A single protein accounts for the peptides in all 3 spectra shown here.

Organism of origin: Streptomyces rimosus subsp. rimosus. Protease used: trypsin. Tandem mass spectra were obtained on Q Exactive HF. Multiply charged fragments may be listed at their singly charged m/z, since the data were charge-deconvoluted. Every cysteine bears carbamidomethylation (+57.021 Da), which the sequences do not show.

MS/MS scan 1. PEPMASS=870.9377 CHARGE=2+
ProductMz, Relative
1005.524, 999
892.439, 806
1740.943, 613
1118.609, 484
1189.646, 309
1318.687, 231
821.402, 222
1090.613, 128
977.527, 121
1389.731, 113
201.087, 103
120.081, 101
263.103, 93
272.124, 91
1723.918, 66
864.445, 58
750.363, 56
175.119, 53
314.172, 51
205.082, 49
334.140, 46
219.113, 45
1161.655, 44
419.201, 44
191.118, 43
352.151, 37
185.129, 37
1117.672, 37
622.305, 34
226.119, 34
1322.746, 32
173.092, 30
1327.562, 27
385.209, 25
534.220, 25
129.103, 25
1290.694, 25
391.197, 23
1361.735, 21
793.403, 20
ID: RHQAEQAALIAEAFDA
Estimated confidence: high
Other possibilities: none close
Peak annotations:
y2+: 205.082
y3+: 352.151
b5+: 622.305
b6+: 750.363
b7+: 821.402
b8+: 892.439
b9+: 1005.524
b10+: 1118.609
b11+: 1189.646
b12+: 1318.687
b13+: 1389.731
y3-H2O+: 334.140
y5-H2O+: 534.220
a7+: 793.403
a8+: 864.445
a9+: 977.527
a10+: 1090.613
a11+: 1161.655
a12+: 1290.694
a13+: 1361.735
int AE-CO: 173.092
int AL: 185.129
int AF-CO: 191.118
int AE: 201.087
int AF: 219.113
int FD: 263.103
int AEA: 272.124
int IAE: 314.172
int IAEA: 385.209
F immonium: 120.081

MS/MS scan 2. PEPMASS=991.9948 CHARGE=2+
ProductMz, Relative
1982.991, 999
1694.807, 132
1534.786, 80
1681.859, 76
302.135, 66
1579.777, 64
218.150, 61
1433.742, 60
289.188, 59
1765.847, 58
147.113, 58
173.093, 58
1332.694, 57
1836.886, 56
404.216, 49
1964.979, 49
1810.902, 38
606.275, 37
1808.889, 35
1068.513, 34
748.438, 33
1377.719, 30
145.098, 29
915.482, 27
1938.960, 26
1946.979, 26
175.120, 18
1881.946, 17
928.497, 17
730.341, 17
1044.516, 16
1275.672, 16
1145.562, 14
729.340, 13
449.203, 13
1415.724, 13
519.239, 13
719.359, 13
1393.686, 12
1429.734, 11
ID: TAEFTTGGFRPVISDDAAK
Estimated confidence: high
Other possibilities: none close
Peak annotations:
y1+: 147.113
y2+: 218.150
y3+: 289.188
y4+: 404.216
y5+: 519.239
y6+: 606.275
y7+: 719.359
y9+: 915.482
y12+: 1275.672
y13+: 1332.694
y14+: 1433.742
y15+: 1534.786
y16+: 1681.859
y17+: 1810.902
y18+: 1881.946
b2+: 173.093
b3+: 302.135
b4+: 449.203
b10+: 1068.513
b13+: 1377.719
b15+: 1579.777
b16+: 1694.807
b17+: 1765.847
b18+: 1836.886
y14-H2O+: 1415.724
a2+: 145.098
a18+: 1808.889
prec+: 1982.991

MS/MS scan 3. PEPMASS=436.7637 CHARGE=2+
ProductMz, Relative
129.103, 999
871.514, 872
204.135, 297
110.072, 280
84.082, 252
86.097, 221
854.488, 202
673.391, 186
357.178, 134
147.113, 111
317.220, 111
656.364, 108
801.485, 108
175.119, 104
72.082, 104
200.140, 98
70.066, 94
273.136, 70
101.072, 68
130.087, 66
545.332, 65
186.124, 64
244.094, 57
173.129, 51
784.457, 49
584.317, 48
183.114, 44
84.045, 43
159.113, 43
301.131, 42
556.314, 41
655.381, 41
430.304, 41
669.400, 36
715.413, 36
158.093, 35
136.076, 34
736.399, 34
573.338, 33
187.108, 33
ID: AKQDIIGK
Estimated confidence: high
Other possibilities: none close
Peak annotations:
y1+: 147.113
y2+: 204.135
y3+: 317.220
y4+: 430.304
y5+: 545.332
y6+: 673.391
y7+: 801.485
b2+: 200.140
b5+: 556.314
b6+: 669.400
y1-H2O+: 129.103
y1-NH3+: 130.087
y2-H2O+: 186.124
y2-NH3+: 187.108
y6-H2O+: 655.381
y6-NH3+: 656.364
y7-NH3+: 784.457
b2-NH3+: 183.114
int QDI: 357.178
Q-NH3 immonium: 84.045
K-NH3 immonium: 84.082
L/I immonium: 86.097
Q immonium: 101.072

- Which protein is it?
  Multifunctional 2-oxoglutarate metabolism enzyme (kgd, A0ABY3YYC2).

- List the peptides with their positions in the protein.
  AKQDIIGK (681-688), TAEFTTGGFRPVISDDAAK (1133-1151), RHQAEQAALIAEAFDA (1266-1281).

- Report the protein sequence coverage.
  43 of the 1281 residues, or 3%.